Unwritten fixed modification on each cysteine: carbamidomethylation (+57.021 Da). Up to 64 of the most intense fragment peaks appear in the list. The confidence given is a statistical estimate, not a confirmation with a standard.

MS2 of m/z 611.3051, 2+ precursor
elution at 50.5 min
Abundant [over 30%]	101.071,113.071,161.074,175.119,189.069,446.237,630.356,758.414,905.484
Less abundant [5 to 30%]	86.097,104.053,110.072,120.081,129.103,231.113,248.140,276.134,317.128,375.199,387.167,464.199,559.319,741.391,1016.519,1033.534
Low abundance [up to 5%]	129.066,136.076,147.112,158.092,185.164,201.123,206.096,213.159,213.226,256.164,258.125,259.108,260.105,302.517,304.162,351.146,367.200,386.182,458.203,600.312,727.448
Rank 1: GMQFQALAAER
Est. probability: 0.99
Mods: none
Formula: C52H84N16O16S
Calculated mass: 1220.5972 Da
Mass error: -1.3 ppm
Matched intensity: 80%
Backbone bonds with an ion: 9 of 10
Stretches of unproven order: G1-M2
Fragment annotation: immonium L/I = 86.097; immonium Q = 101.071; immonium M = 104.053; immonium F = 120.081; y1-NH3 = 158.092; a2 = 161.074; y1 = 175.119; b2 = 189.069; int QF-CO = 248.140; int ALA = 256.164; int MQ = 260.105; int QF = 276.134; y2 = 304.162; b3 = 317.128; y3 = 375.199; y4 = 446.237; b4 = 464.199; y5 = 559.319; y6 = 630.356; y7-NH3 = 741.391; y7 = 758.414; y8 = 905.484; y9-NH3 = 1016.519; y9 = 1033.534

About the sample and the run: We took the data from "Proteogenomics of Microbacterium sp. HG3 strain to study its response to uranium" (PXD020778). organism=Microbacterium sp. Conditions of this sample: strain: HG3. The digestion used trypsin. For these measurements the instrument was Q Exactive HF.